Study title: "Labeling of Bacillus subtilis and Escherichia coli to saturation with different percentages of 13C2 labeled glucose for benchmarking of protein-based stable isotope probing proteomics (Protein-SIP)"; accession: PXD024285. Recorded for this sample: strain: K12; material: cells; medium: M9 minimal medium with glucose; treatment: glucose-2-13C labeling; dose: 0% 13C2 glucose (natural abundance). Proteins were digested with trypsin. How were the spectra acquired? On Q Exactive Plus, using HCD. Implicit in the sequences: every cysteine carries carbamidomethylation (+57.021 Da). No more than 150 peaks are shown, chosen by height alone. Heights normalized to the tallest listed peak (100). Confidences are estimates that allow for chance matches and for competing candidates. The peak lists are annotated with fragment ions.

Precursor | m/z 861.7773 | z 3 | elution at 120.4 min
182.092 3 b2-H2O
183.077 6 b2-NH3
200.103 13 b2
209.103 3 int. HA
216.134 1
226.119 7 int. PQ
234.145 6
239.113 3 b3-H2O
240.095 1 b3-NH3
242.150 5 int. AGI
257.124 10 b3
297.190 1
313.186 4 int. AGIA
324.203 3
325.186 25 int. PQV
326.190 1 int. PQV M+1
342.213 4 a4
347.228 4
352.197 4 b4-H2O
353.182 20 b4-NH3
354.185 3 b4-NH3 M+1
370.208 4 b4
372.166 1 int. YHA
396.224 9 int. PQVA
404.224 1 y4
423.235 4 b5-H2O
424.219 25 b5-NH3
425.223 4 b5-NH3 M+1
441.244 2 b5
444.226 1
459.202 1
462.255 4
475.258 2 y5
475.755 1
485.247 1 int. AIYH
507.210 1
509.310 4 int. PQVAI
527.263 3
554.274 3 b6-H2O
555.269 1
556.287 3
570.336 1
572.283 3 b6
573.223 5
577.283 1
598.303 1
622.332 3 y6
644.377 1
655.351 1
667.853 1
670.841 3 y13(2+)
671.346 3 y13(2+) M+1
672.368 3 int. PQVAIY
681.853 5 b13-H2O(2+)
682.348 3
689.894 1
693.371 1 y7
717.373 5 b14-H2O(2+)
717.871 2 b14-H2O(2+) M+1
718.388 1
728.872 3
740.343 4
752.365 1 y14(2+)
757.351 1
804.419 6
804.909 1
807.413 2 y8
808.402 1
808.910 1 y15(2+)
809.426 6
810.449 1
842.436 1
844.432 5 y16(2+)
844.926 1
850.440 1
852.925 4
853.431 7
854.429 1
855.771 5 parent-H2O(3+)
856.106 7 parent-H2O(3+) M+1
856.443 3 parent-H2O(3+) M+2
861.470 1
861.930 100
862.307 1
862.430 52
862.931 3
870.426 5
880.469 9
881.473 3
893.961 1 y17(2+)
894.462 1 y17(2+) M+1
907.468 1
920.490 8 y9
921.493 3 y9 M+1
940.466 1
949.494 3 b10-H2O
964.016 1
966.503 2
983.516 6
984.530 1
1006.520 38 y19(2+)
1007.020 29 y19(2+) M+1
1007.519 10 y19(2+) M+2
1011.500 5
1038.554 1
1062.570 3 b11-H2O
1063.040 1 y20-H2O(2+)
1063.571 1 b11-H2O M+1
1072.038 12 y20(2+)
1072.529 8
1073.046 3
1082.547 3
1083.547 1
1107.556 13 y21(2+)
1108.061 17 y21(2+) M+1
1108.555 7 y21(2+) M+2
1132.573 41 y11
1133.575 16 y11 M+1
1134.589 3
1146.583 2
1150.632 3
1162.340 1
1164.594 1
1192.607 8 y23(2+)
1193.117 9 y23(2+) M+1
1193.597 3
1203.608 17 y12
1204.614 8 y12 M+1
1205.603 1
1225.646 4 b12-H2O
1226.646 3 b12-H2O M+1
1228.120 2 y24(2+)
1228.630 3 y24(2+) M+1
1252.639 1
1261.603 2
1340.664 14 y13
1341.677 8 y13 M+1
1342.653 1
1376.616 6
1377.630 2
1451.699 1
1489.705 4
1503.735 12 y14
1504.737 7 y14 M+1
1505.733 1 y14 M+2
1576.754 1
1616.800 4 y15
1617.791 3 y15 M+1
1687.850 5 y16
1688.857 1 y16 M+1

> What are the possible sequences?
QAGIAMPQVAIYHAPDINAFATGAR
Reliability: 99%
Other candidates: none
Another precursor seems to contribute: DRGEDALIIYDDLSK, charge 2, m/z 861.93; its peaks: 234.145: y2; 347.228: y3; 462.255: y4; 573.223: b5; 577.283: y5; 740.343: y6; 757.351: b7; 853.431: y7; 870.426: b8; 983.516: b9; 1146.583: b10; 1150.632: y10; 1261.603: b11; 1489.705: b13; 1576.754: b14